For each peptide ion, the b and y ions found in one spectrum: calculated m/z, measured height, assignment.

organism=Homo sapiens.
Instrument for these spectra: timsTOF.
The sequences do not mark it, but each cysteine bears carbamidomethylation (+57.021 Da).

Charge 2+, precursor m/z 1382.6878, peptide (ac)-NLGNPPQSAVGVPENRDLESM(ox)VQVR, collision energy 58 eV
635.315 , 94 (b6) / 735.382 , 43 (y6) / 1020.511 , 50 (b10) / 1077.532 , 24 (b11) / 1092.535 , 27 (y9) / 1176.601 , 100 (b12) / 1588.775 , 48 (y13) / 1687.843 , 27 (y14)

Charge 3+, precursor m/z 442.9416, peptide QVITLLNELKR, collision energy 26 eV
386.737 , 100 (y6++) / 416.298 , 42 (y3) / 493.803 , 76 (y8++) / 545.341 , 50 (y4) / 550.345 , 73 (y9++) / 599.880 , 49 (y10++) / 659.383 , 32 (y5) / 772.468 , 58 (y6) /
885.552 , 26 (y7) / 986.599 , 48 (y8)

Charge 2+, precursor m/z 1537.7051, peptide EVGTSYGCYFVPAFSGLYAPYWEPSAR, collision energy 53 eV
430.241 , 100 (y4) / 559.283 , 56 (y5) / 694.304 , 45 (b7) / 854.335 , 77 (b8) / 1005.479 , 37 (y8) / 1017.398 , 71 (b9) / 1076.516 , 56 (y9) / 1239.579 , 62 (y10) /
1263.535 , 92 (b11) / 1431.625 , 33 (b13)

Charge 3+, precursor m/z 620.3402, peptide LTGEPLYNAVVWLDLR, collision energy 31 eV
288.203 , 53 (y2) / 403.230 , 22 (y3) / 498.256 , 92 (b5) / 516.314 , 53 (y4) / 611.340 , 92 (b6) / 702.393 , 100 (y5) / 774.403 , 50 (b7) / 801.462 , 37 (y6) /
888.446 , 48 (b8) / 900.530 , 40 (y7) / 959.483 , 74 (b9) / 971.567 , 47 (y8) / 1058.552 , 24 (b10) / 1085.610 , 35 (y9)

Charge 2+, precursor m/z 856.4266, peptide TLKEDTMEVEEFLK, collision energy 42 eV
343.234 , 43 (b3) / 407.265 , 21 (y3) / 472.277 , 42 (b4) / 536.308 , 20 (y4) / 587.304 , 37 (b5) / 665.350 , 30 (y5) / 688.351 , 100 (b6) / 764.419 , 20 (y6) /
819.392 , 21 (b7) / 893.461 , 78 (y7) / 948.434 , 30 (b8) / 1024.502 , 26 (y8) / 1047.503 , 15 (b9) / 1125.550 , 31 (y9) / 1176.545 , 26 (b10) / 1240.577 , 36 (y10) /
1369.619 , 19 (y11) / 1452.656 , 21 (b12)

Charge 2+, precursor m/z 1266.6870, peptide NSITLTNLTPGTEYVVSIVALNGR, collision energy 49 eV
346.183 , 64 (y3) / 459.267 , 48 (y4) / 530.305 , 93 (y5) / 629.373 , 57 (y6) / 829.489 , 19 (y8) / 857.473 , 43 (b8) / 928.557 , 45 (y9) / 958.520 , 82 (b9) /
1055.573 , 38 (b10) / 1190.689 , 34 (y11) / 1213.642 , 27 (b12) / 1574.854 , 100 (y15) / 1675.901 , 51 (y16)

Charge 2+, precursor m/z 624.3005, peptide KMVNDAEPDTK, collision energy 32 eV
248.160 , 68 (y2) / 260.143 , 66 (b2) / 363.187 , 81 (y3) / 460.240 , 78 (y4) / 588.281 , 25 (b5) / 589.283 , 46 (y5) / 660.320 , 61 (y6) / 775.347 , 46 (y7) /
788.361 , 75 (b7) / 889.390 , 25 (y8) / 988.458 , 48 (y9) / 1000.440 , 100 (b9)

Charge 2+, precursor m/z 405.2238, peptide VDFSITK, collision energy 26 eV
248.160 , 11 (y2) / 361.245 , 9 (y3) / 362.171 , 13 (b3) / 448.277 , 35 (y4) / 595.345 , 63 (y5) / 710.372 , 100 (y6)